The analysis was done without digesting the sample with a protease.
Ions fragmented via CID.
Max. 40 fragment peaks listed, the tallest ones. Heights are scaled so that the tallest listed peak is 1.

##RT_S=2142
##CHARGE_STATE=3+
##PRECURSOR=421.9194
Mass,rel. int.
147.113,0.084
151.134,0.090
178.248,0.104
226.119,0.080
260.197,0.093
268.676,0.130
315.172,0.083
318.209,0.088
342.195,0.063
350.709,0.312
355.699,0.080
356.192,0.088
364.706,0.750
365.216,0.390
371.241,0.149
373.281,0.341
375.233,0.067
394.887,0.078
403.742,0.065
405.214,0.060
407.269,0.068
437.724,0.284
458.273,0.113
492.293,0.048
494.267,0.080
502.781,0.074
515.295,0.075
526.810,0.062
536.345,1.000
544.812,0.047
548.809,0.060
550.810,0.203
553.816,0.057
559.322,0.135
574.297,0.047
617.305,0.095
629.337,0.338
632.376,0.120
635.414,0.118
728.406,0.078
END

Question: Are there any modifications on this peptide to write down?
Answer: The answer is no.

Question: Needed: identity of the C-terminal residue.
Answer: Residue: lysine (K).

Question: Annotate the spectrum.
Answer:
536.345  y4
364.706  b7(2+)
373.281  y3
629.337  b6
437.724  b8-NH3(2+)
550.810  b10-NH3(2+)
371.241  b3
559.322  b10(2+)
268.676  y4(2+)
632.376  p(2+)
635.414  y5
458.273  b4
260.197  y2
318.209  y5(2+)
356.192  b7-NH3(2+)
147.113  y1
315.172  b6(2+)
355.699  b7-H2O(2+)
494.267  b9-NH3(2+)
728.406  b7
515.295  b5
502.781  b9(2+)
375.233  y6(2+)
403.742  y7(2+)

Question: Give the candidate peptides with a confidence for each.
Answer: {"RTISGNVYILK": "99%"}

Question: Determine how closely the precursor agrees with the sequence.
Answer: Calculated m/z 421.9188 implies an error of +1.3 ppm.

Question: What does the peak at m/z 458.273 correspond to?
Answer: Peak at m/z 458.273, assigned b4: the first 4 residues (RTIS), charge 1+.

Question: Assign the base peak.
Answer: The peak at m/z 536.345 belongs to y4, i.e. the last 4 residues (YILK), charge 1+.